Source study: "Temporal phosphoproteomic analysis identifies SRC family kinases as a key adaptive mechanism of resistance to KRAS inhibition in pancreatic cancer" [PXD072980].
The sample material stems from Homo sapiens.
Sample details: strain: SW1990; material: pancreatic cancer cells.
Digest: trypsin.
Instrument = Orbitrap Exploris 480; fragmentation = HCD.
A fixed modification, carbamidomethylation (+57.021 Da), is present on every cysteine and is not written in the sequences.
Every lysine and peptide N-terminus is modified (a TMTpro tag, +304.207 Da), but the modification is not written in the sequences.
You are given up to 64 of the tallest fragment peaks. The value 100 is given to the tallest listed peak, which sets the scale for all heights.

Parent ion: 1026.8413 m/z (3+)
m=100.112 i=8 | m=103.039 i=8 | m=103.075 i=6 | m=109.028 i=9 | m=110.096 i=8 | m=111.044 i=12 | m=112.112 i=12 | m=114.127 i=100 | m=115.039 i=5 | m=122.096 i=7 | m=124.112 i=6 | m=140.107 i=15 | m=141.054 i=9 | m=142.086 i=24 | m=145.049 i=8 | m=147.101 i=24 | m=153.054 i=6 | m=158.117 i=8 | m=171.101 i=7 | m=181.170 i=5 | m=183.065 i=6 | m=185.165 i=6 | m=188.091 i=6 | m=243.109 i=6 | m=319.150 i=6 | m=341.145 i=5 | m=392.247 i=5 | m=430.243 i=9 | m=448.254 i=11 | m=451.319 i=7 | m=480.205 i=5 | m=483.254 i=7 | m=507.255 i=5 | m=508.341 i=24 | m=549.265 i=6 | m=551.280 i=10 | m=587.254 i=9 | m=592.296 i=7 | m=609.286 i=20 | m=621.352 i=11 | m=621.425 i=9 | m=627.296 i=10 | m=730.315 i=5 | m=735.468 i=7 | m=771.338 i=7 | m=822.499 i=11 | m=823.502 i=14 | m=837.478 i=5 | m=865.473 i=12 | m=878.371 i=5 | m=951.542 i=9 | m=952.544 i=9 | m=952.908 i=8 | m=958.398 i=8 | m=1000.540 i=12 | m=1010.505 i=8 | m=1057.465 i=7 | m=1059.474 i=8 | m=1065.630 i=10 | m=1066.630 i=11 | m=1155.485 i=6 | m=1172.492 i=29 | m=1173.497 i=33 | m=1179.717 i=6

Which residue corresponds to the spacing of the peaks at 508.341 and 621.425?
They sit 113.084 apart, and that matches leucine or isoleucine (L/I) (residue mass 113.084).

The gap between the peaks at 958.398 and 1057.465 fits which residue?
Observed difference: 99.067. Matching residue: valine (V). Residue mass: 99.068.

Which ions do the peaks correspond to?
* 451.319 = y1 +K
* 508.341 = y2 +G
* 621.425 = y3 +L
* 735.468 = y4 +N
* 822.499 = y5 +S
* 951.542 = y6 +E
* 392.247 = b1 +S
* 958.398 = b5
* 1057.465 = b6 +V
* 1172.492 = b7 +D
* 952.544 = y6 iso1
* 1173.497 = b7 iso1

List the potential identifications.
- SHY(+79.97)ADVDPENQNFLLESNLGK 0.99

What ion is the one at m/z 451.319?
The ion y1 gives the peak at m/z 451.319; it corresponds to the last residue (K), charge 1+.

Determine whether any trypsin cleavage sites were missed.
None present.